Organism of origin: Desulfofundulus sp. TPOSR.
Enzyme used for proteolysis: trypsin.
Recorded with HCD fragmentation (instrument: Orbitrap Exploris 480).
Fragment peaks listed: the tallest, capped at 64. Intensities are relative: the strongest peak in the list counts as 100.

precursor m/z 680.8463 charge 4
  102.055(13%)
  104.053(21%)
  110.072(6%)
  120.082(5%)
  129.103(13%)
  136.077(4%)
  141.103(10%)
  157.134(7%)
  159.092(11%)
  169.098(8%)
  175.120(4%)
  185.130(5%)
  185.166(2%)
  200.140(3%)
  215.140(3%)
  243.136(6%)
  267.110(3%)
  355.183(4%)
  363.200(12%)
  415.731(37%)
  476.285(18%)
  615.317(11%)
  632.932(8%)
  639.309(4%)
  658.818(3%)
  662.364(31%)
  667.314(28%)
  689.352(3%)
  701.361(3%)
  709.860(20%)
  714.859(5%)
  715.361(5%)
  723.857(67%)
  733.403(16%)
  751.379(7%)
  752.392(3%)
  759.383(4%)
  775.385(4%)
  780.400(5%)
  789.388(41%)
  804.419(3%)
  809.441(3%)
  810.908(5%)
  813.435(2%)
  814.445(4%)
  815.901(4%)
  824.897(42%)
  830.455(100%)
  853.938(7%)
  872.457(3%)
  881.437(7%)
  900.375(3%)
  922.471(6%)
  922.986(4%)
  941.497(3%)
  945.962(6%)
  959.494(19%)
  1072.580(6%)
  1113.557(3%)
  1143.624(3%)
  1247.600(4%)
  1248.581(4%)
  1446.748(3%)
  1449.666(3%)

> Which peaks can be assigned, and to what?
y1 +R at 175.120 | y3 +TS at 363.200 | y4 +I at 476.285 | y5 +W at 662.364 | y6 +A at 733.403 | y7 +P at 830.455 | y7++ at 415.731 | y8 +E at 959.494 | y9 +L at 1072.580 | y10 +A at 1143.624 | y14++ at 804.419 | b2 +AK at 200.140 | b8 at 780.400 | b13++ at 667.314 | b14++ +L at 723.857 | b16++ +MA at 824.897 | b17++ +L at 881.437 | b18++ +E at 945.962 | y7-NH3 at 813.435 | b14-H2O++ at 714.859 | int. PA-CO at 141.103 | int. AL-CO at 157.134 | int. PA at 169.098 | int. AL at 185.130 | int. IT at 215.140 | int. LE at 243.136 | immonium E at 102.055 | immonium M at 104.053 | immonium H at 110.072 | immonium F at 120.082 | immonium Y at 136.077 | immonium W at 159.092 | b14-H2O++ 13C at 715.361

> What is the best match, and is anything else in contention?
AKGGTEVHFGEYGLMALEPAWITSR
Reliability: firm, 99%
Next best: n/a

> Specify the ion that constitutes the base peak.
The peak at m/z 830.455 is assigned to y7, which represents the last 7 residues (PAWITSR), charge 1+.

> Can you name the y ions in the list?
y1, y3, y4, y5, y6, y7, y8, y9, y10 and y14.